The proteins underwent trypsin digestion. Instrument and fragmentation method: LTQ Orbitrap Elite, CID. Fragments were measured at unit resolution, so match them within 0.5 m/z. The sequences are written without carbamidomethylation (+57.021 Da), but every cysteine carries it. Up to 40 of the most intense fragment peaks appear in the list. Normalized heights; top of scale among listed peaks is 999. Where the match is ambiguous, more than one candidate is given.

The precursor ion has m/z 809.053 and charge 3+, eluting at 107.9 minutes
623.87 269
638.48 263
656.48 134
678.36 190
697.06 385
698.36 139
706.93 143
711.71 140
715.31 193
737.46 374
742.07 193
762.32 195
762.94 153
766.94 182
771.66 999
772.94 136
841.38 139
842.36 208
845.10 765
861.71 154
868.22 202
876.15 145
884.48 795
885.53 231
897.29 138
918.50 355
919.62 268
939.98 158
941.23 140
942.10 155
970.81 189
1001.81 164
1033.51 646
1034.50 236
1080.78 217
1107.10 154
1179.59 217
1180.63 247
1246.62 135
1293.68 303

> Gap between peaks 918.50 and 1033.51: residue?
For a gap of 115.01, the match is aspartate (D), with residue mass 115.03.

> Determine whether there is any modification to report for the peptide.
Yes, record oxidation on M7.

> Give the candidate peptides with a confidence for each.
  LVDFYVM(ox)PVVNVDGYDYSWK, probability 0.99

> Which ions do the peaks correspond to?
y13^2: 771.66
b7: 884.48
y14^2: 845.10
y8: 1033.51
b12^2: 697.06
b6: 737.46
y7: 918.50
b11: 1293.68
y10^2: 623.87
y7 iso1: 919.62
b5 or b11-H2O^2: 638.48
y8 iso1: 1034.50
b7 iso1: 885.53
b10: 1179.59
y18^2: 1107.10
y5: 698.36
y10: 1246.62

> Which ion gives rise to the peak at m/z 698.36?
The peak at m/z 698.36 is the ion y5, which here means the last 5 residues (DYSWK), charge 1+.